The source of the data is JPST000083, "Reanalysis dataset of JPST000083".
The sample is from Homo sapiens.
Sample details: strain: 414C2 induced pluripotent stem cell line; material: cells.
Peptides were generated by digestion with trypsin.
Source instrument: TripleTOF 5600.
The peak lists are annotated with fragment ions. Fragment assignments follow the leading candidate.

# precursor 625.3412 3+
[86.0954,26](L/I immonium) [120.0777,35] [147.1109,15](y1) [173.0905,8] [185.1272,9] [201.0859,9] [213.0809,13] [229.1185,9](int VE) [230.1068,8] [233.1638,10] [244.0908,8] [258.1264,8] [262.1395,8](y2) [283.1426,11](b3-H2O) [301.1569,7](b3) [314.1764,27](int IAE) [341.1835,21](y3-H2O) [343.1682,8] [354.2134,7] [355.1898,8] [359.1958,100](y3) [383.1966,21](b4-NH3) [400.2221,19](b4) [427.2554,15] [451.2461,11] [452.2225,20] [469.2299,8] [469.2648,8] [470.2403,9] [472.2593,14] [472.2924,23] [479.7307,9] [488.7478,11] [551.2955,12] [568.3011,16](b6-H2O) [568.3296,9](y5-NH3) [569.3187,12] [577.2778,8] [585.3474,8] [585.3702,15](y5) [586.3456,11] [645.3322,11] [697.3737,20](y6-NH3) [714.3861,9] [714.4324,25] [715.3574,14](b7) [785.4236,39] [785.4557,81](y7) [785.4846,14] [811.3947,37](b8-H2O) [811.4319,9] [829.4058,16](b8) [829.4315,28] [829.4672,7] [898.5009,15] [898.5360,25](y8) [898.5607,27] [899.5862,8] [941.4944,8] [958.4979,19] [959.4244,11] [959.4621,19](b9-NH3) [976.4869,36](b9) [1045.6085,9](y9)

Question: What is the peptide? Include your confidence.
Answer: QTAVSVENFIAELLPDK - 99%